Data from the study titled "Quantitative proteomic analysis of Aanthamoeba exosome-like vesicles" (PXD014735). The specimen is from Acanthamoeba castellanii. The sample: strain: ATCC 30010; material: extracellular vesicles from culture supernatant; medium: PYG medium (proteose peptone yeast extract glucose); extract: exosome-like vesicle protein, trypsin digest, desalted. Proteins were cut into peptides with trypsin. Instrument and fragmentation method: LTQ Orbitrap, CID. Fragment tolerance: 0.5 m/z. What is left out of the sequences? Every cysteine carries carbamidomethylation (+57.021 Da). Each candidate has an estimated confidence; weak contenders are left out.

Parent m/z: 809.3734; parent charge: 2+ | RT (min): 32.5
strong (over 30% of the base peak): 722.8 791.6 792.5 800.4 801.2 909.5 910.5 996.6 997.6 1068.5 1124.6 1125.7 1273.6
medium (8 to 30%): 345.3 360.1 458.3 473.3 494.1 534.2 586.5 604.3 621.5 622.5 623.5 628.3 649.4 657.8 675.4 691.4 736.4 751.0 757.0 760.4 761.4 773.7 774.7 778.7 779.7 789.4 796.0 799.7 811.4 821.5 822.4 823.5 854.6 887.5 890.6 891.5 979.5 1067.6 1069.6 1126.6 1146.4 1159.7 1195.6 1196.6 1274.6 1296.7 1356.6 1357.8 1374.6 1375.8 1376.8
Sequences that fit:
1) SSFTAGASSSDFQTPK (confidence 0.99)
Precursor mass error: +0.3 ppm
Explained intensity: 45%
Bond coverage: 11 of 15
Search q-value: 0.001
From protein: Uncharacterized protein (ACA1_251620, L8H9T1)
Residues: 171-186
Species: Acanthamoeba castellanii
Precursor neutral mass: 1616.732 Da
Cleavage: one end was not made by the enzyme
Stretches of unproven order: S10-F12, P15-K16
Ion assignments:
345.3	y3
473.3	y4
604.3	b7-H2O
622.5	b7
691.4	b8-H2O
722.8	y14²⁺
800.4	precursor-H2O²⁺
822.4	y7
823.5	y7+i
909.5	y8
979.5	y9-NH3
996.6	y9
1067.6	y10
1124.6	y11
1195.6	y12
1196.6	y12+i
1273.6	b13
1274.6	b13+i
1296.7	y13
1356.6	b14-H2O
1374.6	b14
1375.8	b14+i